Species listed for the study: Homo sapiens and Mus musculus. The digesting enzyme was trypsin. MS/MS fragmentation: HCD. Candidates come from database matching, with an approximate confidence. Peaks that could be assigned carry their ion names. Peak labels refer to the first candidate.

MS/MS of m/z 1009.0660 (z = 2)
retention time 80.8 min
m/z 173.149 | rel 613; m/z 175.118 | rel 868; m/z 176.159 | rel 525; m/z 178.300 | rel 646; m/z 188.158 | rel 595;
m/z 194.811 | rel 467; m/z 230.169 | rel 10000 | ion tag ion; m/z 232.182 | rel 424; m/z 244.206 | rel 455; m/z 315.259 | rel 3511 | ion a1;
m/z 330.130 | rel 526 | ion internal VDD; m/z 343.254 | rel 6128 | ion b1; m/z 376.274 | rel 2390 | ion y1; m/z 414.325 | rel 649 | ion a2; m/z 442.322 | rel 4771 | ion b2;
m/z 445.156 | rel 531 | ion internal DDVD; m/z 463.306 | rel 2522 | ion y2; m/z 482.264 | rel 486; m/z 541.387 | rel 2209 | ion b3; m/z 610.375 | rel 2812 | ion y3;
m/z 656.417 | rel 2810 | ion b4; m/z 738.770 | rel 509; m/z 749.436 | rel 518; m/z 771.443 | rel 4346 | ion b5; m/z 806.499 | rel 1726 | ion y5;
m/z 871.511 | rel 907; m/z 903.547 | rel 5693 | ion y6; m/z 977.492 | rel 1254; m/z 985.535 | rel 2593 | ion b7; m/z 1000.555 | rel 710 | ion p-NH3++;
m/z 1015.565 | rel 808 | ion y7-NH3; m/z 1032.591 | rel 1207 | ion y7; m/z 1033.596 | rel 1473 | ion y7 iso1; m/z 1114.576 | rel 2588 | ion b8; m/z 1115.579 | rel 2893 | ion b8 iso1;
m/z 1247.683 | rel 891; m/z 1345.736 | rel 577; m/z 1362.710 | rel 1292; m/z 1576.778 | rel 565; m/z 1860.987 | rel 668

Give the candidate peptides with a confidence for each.
(tmt)-IVVDDVDEPPVFSK(tmt)
Confidence: 99%

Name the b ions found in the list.
b1, b2, b3, b4, b5, b7 and b8.

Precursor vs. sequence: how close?
The m/z calculates to 1009.0665, so the error is -0.5 ppm.